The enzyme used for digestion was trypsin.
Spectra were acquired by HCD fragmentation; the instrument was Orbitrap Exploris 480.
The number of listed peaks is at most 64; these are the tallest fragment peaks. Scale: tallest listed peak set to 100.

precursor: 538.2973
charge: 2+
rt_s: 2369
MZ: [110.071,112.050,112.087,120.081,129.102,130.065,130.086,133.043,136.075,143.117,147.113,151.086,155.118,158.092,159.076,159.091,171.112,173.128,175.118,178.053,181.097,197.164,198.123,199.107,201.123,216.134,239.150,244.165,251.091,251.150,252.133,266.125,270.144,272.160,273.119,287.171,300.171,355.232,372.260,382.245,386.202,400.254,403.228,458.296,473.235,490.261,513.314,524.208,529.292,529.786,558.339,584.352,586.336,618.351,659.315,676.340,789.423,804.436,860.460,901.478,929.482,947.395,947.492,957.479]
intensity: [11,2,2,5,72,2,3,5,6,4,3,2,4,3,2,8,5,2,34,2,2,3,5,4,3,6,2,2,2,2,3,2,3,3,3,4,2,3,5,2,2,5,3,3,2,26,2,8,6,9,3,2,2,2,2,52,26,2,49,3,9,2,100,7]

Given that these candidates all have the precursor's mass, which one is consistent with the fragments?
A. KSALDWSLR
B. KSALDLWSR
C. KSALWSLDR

C
Matched b and y ions by option: 9 for A, 9 for B and 12 for C.

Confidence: very strong
What each peak is:
175.118	y1
403.228	y3
490.261	y4
676.340	y5
789.423	y6
860.460	y7
947.492	y8
216.134	b2
287.171	b3
400.254	b4
586.336	b5
901.478	b8
158.092	y1-NH3
273.119	y2-NH3
386.202	y3-NH3
473.235	y4-NH3
659.315	y5-NH3
929.482	y8-H2O
198.123	b2-H2O
199.107	b2-NH3
270.144	b3-NH3
382.245	b4-H2O
372.260	a4
558.339	a5
529.292	precursor-H2O²⁺
529.786	precursor-NH3²⁺
159.076	int SA
173.128	int SL-CO
201.123	int SL
272.160	int SAL
300.171	int LW
112.087	imm R-NH3
159.091	imm W